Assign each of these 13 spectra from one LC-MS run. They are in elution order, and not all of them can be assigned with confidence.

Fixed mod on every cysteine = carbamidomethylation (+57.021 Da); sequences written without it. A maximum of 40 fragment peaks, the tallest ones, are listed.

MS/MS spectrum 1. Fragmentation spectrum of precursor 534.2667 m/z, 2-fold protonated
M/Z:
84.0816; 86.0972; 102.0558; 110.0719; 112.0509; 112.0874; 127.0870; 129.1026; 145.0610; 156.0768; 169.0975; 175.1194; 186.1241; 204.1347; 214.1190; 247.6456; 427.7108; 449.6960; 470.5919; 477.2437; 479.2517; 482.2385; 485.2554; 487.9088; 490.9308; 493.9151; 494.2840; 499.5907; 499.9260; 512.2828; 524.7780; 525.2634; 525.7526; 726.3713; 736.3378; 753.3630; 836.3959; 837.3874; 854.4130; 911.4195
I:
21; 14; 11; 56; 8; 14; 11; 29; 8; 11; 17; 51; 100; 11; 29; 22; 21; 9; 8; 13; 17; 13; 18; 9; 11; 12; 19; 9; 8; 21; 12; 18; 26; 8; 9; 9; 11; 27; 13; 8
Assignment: NVTSGDYRR
Confidence in the match: 90%
Next best: none found
Calculated monoisotopic mass: 1066.5156 Da
Explained intensity: 50%
Residues whose order the peaks leave open: S4-D6, Y7-R8
Matched peaks:
m/z 112.0874: imm. R-NH3
m/z 145.0610: int. SG
m/z 175.1194: y1
m/z 186.1241: a2
m/z 214.1190: b2
m/z 427.7108: y7 2+
m/z 477.2437: y8 2+
m/z 494.2840: y3
m/z 525.2634: prec-H2O 2+
m/z 525.7526: prec-NH3 2+
m/z 736.3378: y6-NH3
m/z 753.3630: y6
m/z 836.3959: y7-H2O
m/z 837.3874: y7-NH3
m/z 854.4130: y7

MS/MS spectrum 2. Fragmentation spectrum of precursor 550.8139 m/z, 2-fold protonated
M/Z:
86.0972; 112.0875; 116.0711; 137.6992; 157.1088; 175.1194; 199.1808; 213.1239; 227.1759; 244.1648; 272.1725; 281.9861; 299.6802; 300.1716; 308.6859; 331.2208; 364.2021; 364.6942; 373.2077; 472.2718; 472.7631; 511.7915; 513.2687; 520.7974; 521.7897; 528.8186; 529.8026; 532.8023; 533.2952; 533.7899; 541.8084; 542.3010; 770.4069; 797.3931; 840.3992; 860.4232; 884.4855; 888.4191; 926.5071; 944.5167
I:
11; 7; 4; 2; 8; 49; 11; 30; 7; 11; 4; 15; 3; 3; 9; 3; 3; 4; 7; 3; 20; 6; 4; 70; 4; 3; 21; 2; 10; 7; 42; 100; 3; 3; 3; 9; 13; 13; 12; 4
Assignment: LLEEERRR
Confidence in the match: 65%
Next best: other, probability 35%
Matched peaks:
m/z 86.0972: imm. L/I
m/z 112.0875: imm. R-NH3
m/z 157.1088: y1-H2O
m/z 175.1194: y1
m/z 199.1808: a2
m/z 227.1759: b2
m/z 299.6802: y4-H2O 2+
m/z 300.1716: y4-NH3 2+
m/z 308.6859: y4 2+
m/z 331.2208: y2
m/z 364.2021: y5-H2O 2+
m/z 364.6942: y5-NH3 2+
m/z 373.2077: y5 2+
m/z 541.8084: prec-H2O 2+
m/z 542.3010: prec-NH3 2+
m/z 770.4069: b6
m/z 926.5071: b7

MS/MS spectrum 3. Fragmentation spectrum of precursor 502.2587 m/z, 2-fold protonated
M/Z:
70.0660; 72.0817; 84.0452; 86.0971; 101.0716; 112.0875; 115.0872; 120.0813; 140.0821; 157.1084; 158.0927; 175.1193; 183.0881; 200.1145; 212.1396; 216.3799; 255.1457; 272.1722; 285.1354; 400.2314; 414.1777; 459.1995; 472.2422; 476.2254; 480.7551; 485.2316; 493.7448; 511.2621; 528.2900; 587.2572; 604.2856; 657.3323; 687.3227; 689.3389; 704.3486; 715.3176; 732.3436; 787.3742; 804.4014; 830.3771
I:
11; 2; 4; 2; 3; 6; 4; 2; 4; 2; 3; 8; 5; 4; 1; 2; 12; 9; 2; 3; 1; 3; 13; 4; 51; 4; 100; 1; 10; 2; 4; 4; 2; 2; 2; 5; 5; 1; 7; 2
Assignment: none found

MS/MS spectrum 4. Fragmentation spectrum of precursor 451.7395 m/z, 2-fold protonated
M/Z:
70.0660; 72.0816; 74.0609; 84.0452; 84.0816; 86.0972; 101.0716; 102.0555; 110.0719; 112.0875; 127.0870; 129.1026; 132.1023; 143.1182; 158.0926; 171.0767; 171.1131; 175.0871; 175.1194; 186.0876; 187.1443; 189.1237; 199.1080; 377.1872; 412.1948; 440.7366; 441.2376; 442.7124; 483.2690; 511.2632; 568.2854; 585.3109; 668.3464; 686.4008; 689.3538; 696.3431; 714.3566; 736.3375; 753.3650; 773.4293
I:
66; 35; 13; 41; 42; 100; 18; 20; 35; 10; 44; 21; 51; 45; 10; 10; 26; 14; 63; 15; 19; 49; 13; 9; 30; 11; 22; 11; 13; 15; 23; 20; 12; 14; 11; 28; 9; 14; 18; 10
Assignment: ESGRVGQGL
Confidence in the match: 90%
Next best: none found
Calculated monoisotopic mass: 901.4617 Da
Explained intensity: 52%
Residues whose order the peaks leave open: G3-Q7
Matched peaks:
m/z 72.0816: imm. V
m/z 84.0452: imm. E-H2O
m/z 86.0972: imm. L/I
m/z 101.0716: imm. Q
m/z 102.0555: a1
m/z 112.0875: imm. R-NH3
m/z 132.1023: y1
m/z 158.0926: int. GQ-CO
m/z 171.1131: y2-H2O
m/z 186.0876: int. GQ
m/z 189.1237: y2
m/z 377.1872: b8-H2O 2+
m/z 412.1948: b4-H2O
m/z 511.2632: b5-H2O
m/z 568.2854: b6-H2O
m/z 686.4008: y7
m/z 696.3431: b7-H2O
m/z 714.3566: b7
m/z 753.3650: b8-H2O
m/z 773.4293: y8

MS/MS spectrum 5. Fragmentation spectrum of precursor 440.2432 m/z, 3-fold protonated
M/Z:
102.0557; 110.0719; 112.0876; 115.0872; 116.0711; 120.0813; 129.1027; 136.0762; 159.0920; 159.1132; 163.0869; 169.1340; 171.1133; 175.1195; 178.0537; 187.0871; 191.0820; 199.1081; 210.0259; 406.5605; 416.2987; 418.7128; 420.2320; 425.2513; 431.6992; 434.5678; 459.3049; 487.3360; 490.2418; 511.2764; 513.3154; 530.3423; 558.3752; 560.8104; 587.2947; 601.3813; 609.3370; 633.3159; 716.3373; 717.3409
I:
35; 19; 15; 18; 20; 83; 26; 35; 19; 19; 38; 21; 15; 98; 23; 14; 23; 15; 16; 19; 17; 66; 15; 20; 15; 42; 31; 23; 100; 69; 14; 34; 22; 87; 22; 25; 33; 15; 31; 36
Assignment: TPVGDRYLLER
Confidence in the match: 85%
Next best: other, probability 15%
Calculated monoisotopic mass: 1317.7041 Da
Explained intensity: 38%
Residues whose order the peaks leave open: G4-D5, R6-E10
Matched peaks:
m/z 102.0557: imm. E
m/z 112.0876: imm. R-NH3
m/z 136.0762: imm. Y
m/z 171.1133: a2
m/z 175.1195: y1
m/z 199.1081: b2
m/z 406.5605: y10 3+
m/z 425.2513: y6 2+
m/z 434.5678: prec-NH3 3+
m/z 511.2764: y8 2+
m/z 560.8104: y9 2+
m/z 609.3370: y10 2+

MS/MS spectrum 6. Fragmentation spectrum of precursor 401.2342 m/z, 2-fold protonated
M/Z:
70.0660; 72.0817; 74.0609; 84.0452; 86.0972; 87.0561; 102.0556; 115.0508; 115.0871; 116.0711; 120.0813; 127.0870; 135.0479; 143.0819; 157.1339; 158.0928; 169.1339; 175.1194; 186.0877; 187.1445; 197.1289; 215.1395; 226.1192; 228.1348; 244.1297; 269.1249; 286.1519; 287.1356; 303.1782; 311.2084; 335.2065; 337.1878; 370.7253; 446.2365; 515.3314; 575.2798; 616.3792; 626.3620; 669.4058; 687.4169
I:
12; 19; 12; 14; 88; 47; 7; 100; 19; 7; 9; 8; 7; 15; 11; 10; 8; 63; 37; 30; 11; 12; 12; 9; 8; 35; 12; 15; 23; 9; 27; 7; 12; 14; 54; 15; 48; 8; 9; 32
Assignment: NATLNLR
Confidence in the match: 65%
Next best: other, probability 35%
Matched peaks:
m/z 74.0609: imm. T
m/z 86.0972: imm. L/I
m/z 87.0561: a1
m/z 158.0928: a2
m/z 175.1194: y1
m/z 186.0877: b2
m/z 187.1445: int. TL-CO
m/z 197.1289: int. TL-H2O
m/z 215.1395: int. TL
m/z 228.1348: int. LN
m/z 269.1249: b3-H2O
m/z 287.1356: b3
m/z 335.2065: y6-H2O 2+
m/z 515.3314: y4
m/z 616.3792: y5
m/z 669.4058: y6-H2O
m/z 687.4169: y6

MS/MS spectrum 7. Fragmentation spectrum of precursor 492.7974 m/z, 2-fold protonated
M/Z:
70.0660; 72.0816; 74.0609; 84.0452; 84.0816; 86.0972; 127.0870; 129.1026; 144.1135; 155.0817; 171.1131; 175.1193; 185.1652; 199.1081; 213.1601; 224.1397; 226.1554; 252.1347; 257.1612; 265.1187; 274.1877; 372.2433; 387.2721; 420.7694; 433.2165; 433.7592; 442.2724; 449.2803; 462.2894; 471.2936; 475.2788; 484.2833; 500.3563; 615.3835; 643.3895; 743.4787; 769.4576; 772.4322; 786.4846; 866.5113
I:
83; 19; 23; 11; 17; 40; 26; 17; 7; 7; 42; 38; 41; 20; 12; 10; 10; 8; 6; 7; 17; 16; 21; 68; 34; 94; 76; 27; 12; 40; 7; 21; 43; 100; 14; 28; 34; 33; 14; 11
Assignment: LVEGGLQIR
Confidence in the match: 60%
Next best: other, probability 40%
Matched peaks:
m/z 72.0816: imm. V
m/z 84.0452: imm. E-H2O
m/z 86.0972: imm. L/I
m/z 175.1193: y1
m/z 185.1652: a2
m/z 213.1601: b2
m/z 484.2833: prec-NH3 2+
m/z 643.3895: y6
m/z 772.4322: y7

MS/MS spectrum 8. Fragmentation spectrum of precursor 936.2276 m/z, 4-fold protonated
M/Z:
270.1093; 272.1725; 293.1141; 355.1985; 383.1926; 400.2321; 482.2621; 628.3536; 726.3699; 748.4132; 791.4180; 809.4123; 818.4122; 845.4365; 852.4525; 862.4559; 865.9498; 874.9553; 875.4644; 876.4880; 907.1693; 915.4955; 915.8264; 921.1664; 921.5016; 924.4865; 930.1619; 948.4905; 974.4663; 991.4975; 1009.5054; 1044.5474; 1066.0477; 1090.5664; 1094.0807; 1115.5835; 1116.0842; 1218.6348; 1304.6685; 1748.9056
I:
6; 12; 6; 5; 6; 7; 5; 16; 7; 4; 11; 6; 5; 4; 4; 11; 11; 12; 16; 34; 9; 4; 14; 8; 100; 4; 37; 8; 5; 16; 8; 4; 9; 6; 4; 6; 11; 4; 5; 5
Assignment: unknown

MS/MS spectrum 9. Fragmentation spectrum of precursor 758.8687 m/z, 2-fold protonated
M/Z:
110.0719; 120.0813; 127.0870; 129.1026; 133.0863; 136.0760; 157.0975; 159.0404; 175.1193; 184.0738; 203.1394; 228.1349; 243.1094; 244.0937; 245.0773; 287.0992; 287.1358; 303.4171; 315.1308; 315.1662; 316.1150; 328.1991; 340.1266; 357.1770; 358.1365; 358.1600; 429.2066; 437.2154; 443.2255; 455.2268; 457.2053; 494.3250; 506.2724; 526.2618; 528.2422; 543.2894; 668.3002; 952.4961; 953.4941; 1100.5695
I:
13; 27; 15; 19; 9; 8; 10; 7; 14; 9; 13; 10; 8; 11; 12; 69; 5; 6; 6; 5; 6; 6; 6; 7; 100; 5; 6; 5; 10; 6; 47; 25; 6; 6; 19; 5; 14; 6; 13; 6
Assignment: none found

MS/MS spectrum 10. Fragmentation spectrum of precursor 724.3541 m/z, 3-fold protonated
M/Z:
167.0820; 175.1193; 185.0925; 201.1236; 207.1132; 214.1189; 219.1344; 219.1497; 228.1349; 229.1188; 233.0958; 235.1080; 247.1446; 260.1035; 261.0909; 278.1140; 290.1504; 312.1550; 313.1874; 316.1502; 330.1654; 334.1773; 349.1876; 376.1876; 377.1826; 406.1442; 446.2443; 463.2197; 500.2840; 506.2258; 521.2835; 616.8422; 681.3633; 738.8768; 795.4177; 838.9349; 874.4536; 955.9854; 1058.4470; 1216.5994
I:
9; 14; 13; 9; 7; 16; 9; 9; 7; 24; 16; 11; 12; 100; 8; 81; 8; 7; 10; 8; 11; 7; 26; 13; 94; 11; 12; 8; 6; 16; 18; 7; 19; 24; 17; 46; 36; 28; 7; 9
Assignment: EMYASIDELIDRVDAQFR
Confidence in the match: 99%
Next best: none found
Calculated monoisotopic mass: 2170.0365 Da
Explained intensity: 33%
Residues whose order the peaks leave open: E1-M2, L9-D11, R12-D14, A15-F17
Matched peaks:
m/z 175.1193: y1
m/z 233.0958: a2
m/z 261.0909: b2
m/z 316.1502: int. SID
m/z 406.1442: b3-H2O
m/z 446.2443: y7 2+
m/z 521.2835: y4
m/z 616.8422: y10 2+
m/z 681.3633: y11 2+
m/z 738.8768: y12 2+
m/z 795.4177: y13 2+
m/z 838.9349: y14 2+
m/z 874.4536: y15 2+
m/z 955.9854: y16 2+

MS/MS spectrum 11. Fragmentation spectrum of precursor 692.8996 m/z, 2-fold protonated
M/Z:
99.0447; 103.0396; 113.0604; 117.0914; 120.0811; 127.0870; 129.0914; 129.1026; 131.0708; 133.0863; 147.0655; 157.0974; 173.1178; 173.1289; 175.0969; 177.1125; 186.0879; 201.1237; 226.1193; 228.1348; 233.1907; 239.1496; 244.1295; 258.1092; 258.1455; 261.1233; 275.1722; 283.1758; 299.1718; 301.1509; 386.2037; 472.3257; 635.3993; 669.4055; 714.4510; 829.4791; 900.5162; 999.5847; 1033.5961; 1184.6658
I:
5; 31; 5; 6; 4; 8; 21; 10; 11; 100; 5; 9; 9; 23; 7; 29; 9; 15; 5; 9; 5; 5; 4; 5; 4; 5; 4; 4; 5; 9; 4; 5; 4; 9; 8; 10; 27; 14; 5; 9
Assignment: SLGQVADEILARL
Confidence in the match: 90%
Next best: none found
Calculated monoisotopic mass: 1383.7722 Da
Explained intensity: 27%
Residues whose order the peaks leave open: S1-L2, E8-I9, L10-L13
Matched peaks:
m/z 173.1289: a2
m/z 201.1237: b2
m/z 258.1455: b3
m/z 299.1718: int. LGQ
m/z 386.2037: b4
m/z 472.3257: y4
m/z 714.4510: y6
m/z 829.4791: y7
m/z 900.5162: y8
m/z 999.5847: y9
m/z 1184.6658: y11

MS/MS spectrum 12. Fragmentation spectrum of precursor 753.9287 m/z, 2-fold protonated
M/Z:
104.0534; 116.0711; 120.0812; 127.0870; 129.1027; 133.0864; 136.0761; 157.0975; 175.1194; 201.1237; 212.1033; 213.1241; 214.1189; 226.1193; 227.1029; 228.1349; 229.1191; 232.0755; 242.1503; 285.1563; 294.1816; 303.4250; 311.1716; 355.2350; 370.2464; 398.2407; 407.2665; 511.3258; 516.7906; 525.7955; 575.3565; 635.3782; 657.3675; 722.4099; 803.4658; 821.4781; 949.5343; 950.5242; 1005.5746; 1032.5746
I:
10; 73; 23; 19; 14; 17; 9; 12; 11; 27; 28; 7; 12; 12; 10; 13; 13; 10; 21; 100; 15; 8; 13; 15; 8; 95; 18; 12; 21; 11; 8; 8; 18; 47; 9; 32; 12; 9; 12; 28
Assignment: DLPPVLSVEVQTLP
Confidence in the match: 90%
Next best: none found
Calculated monoisotopic mass: 1505.8341 Da
Explained intensity: 30%
Residues whose order the peaks leave open: D1-L2, P3-L6, V10-L13
Matched peaks:
m/z 116.0711: y1
m/z 201.1237: a2
m/z 229.1191: b2
m/z 294.1816: int. PPV
m/z 407.2665: int. LPPV
m/z 635.3782: b6
m/z 722.4099: b7
m/z 803.4658: b8-H2O
m/z 821.4781: b8
m/z 950.5242: b9

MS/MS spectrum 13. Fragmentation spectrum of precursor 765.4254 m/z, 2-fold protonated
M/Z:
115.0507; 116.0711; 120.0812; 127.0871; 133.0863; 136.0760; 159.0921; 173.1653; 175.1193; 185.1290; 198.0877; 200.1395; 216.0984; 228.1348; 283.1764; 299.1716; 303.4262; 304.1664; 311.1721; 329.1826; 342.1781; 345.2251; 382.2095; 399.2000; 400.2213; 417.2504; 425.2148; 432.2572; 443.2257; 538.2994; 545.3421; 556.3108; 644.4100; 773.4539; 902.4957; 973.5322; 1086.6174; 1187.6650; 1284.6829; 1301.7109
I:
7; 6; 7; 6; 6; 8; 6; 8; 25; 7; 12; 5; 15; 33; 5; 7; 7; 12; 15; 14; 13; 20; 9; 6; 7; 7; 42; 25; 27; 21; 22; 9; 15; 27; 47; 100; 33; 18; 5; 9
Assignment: not identified

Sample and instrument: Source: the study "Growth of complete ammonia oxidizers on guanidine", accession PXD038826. Species sampled: Candidatus Nitrospira inopinata. Proteomics of the comammox bacterium Nitrospira inopinata grown on guanidine or ammonium as sole substrate. The design compares protein expression between the two substrate treatments, with replicate cultures. Protein cleavage by trypsin. MS/MS on Q Exactive HF, fragmentation by HCD.